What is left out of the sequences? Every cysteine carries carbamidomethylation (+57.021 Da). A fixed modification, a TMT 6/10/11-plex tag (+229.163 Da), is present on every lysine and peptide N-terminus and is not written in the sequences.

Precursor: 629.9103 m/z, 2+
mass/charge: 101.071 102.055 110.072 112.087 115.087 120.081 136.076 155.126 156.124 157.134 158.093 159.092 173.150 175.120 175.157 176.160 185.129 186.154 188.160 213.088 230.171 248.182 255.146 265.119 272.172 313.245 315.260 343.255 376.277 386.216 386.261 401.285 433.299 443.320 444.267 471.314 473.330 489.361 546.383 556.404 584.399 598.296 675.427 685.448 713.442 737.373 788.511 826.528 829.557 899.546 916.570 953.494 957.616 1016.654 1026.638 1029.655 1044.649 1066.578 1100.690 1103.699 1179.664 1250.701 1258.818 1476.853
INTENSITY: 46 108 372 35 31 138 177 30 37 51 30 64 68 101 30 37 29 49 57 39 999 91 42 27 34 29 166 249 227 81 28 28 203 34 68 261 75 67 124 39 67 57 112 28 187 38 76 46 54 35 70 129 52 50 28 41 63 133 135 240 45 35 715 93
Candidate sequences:
- LQIEIGK (likely, 75%)
- LQIELGK (unlikely, 25%)
Explained peaks (first sequence): Q immonium 101.071; E immonium 102.055; cleaved tag 230.171; a1 315.260; b1 343.255; y1 376.277; y2 433.299; a2 443.320; b2 471.314; y3 546.383; a3 556.404; b3 584.399; y4 675.427; a4 685.448; b4 713.442; y5 788.511; b5 826.528; y6-17 899.546; y6 916.570; precursor 1258.818

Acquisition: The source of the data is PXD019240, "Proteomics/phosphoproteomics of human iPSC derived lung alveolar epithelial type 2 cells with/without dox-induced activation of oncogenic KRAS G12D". In terms of species, the sample is from Homo sapiens. The sample: strain: iPSC line with NKX2-1 GFP and SFTPC tdTomato reporters; material: iPSC-derived alveolar epithelial type 2 cells; genotype: doxycycline-inducible KRAS G12D in AAVS1; extract: whole proteome; tmt mix: doxycycline vs vehicle. Digestion: trypsin. Tandem mass spectra were obtained on Q Exactive HF-X. Fragment peaks have been charge-reduced to 1+ wherever their charge could be determined.